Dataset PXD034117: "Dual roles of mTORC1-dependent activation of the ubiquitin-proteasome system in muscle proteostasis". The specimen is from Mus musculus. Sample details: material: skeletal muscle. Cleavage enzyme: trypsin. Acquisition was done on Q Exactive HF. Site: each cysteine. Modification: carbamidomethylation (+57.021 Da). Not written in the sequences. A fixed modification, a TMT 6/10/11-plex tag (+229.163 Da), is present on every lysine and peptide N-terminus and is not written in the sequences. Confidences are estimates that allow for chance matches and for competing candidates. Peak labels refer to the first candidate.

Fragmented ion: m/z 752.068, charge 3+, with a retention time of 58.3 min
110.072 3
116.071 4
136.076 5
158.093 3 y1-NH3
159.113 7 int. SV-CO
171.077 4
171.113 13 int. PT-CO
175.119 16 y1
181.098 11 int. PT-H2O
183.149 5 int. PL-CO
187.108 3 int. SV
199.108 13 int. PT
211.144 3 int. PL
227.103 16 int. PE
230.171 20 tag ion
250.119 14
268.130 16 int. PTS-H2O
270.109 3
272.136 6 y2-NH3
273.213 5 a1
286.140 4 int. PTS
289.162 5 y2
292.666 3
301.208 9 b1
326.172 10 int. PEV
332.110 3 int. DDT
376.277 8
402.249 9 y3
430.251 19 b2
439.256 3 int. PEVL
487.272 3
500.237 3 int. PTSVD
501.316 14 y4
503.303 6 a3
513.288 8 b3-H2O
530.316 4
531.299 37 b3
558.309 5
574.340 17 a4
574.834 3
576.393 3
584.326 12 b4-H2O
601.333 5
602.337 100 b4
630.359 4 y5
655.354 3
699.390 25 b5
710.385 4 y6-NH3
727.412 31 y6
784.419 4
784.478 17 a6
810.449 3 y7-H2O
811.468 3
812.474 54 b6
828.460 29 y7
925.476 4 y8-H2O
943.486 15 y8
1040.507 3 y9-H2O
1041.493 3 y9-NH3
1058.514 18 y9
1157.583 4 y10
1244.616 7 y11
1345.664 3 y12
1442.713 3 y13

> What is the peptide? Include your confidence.
AETAPLPTSVDDTPEVLNR [99%]

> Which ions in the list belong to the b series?
b1, b2, b3, b4, b5 and b6.

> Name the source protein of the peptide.
Phosphatidate cytidylyltransferase 2 (Cds2, Q99L43), residues 38 to 56.